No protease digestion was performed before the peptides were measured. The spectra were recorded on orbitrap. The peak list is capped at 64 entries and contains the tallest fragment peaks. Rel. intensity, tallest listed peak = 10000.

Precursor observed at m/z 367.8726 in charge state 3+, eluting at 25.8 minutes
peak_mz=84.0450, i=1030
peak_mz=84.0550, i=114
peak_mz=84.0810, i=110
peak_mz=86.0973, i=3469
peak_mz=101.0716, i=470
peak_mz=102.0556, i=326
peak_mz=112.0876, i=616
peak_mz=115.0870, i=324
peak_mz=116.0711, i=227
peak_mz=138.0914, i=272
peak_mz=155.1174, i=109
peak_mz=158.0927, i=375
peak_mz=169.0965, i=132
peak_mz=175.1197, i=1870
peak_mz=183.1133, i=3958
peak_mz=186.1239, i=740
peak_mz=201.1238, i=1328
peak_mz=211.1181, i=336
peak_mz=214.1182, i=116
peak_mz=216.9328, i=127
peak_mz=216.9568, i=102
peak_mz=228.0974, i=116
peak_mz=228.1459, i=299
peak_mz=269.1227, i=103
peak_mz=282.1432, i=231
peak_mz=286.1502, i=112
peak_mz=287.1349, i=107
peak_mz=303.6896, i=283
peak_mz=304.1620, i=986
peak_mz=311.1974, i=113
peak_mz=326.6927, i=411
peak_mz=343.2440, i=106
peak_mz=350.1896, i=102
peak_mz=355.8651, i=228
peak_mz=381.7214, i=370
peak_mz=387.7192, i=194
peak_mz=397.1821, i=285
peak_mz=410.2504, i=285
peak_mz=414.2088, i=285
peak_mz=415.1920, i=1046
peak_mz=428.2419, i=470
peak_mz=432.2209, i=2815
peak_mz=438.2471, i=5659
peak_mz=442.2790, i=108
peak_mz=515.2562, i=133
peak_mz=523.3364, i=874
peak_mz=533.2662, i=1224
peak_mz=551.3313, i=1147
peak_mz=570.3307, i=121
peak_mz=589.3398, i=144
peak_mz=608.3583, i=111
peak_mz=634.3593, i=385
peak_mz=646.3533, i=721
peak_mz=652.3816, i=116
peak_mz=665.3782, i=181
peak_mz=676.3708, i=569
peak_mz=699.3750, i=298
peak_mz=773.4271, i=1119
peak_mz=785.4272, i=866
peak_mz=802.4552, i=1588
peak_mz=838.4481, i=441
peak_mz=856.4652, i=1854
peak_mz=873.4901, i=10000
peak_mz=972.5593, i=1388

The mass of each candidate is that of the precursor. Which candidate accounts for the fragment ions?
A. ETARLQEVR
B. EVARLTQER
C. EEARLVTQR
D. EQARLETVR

B fits best.

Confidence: 99%
Marked peaks:
- 84.0450: imm E-H2O
- 86.0973: imm L/I
- 101.0716: imm Q
- 102.0556: a1
- 112.0876: imm R-NH3
- 158.0927: y1-NH3
- 175.1197: y1
- 201.1238: a2
- 228.1459: internal AR
- 282.1432: b3-H2O
- 286.1502: y2-H2O
- 287.1349: y2-NH3
- 304.1620: y2
- 326.6927: b6-H2O++
- 414.2088: y3-H2O
- 415.1920: y3-NH3
- 428.2419: y7-H2O++
- 432.2209: y3
- 438.2471: b4-H2O
- 442.2790: internal ARLT
- 515.2562: y4-H2O
- 533.2662: y4
- 551.3313: b5-H2O
- 646.3533: y5
- 652.3816: b6-H2O
- 785.4272: y6-NH3
- 802.4552: y6
- 856.4652: y7-NH3
- 873.4901: y7
- 972.5593: y8